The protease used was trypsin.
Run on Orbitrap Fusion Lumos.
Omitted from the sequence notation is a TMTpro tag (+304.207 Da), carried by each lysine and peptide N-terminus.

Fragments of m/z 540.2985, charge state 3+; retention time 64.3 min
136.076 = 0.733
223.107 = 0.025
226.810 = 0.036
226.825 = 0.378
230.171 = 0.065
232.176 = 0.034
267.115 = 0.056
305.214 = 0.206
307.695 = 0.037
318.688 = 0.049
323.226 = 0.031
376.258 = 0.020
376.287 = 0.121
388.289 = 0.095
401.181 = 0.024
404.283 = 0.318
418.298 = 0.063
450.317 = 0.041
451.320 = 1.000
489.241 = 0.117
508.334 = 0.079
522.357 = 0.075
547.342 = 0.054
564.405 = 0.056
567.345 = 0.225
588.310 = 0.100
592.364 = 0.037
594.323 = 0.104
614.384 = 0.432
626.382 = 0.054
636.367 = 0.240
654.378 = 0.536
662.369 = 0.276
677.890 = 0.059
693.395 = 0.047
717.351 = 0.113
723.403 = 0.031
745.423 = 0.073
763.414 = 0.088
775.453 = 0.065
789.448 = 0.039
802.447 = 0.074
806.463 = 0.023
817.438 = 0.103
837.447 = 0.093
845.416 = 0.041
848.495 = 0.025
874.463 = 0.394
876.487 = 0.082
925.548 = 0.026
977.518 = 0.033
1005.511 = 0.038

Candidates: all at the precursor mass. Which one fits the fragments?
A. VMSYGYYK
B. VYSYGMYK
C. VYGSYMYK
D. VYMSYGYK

B
Matching the b and y ions to the spectrum gives 5 for A, 11 for B, 8 for C and 6 for D.

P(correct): 99%
What each peak is:
* 136.076 = imm(Y)
* 305.214 = tag ion
* 307.695 = y2++
* 376.287 = a1
* 404.283 = b1
* 451.320 = y1
* 567.345 = b2
* 614.384 = y2
* 626.382 = a3
* 636.367 = b3-H2O
* 654.378 = b3
* 745.423 = y3
* 789.448 = a4
* 802.447 = y4
* 817.438 = b4
* 874.463 = b5
* 1005.511 = b6